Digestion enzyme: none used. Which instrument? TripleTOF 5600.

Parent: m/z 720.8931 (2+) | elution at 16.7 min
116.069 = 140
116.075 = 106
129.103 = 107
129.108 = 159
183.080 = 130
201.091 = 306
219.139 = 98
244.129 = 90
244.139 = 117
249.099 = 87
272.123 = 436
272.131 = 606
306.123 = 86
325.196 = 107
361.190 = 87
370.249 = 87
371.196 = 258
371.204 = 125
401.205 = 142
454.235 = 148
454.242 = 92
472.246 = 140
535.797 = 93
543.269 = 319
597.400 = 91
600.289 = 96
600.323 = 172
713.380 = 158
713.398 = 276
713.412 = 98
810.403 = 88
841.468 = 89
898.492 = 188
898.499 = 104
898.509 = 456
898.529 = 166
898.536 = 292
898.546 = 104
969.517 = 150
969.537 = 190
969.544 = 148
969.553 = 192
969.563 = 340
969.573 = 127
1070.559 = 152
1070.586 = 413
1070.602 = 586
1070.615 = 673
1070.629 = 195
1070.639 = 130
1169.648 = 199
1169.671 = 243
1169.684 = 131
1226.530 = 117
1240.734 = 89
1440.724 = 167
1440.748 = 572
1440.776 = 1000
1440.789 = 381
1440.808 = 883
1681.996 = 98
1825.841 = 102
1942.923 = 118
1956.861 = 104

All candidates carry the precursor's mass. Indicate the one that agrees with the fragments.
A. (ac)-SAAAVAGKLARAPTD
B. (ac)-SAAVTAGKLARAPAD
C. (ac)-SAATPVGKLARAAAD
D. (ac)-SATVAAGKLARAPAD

Option B: (ac)-SAAVTAGKLARAPAD. Tally of matched b and y ions: 4 for A, 15 for B, 4 for C and 11 for D.

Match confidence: confident, 99%
Identified fragments: 600.323 -> y6 | 713.398 -> y7 +L | 898.509 -> y9 +GK | 969.544 -> y10 +A | 1070.602 -> y11 +T | 535.797 -> y11(2+) | 1169.671 -> y12 +V | 1240.734 -> y13 +A | 201.091 -> b2 +(ac)-SA | 272.123 -> b3 +A | 371.196 -> b4 +V | 472.246 -> b5 +T | 543.269 -> b6 +A | 600.289 -> b7 +G | 841.468 -> b9 +KL | 183.080 -> b2-H2O | 454.235 -> b5-H2O | 244.129 -> a3 | 1440.789 -> prec | 325.196 -> internal RAP | 370.249 -> internal AGKL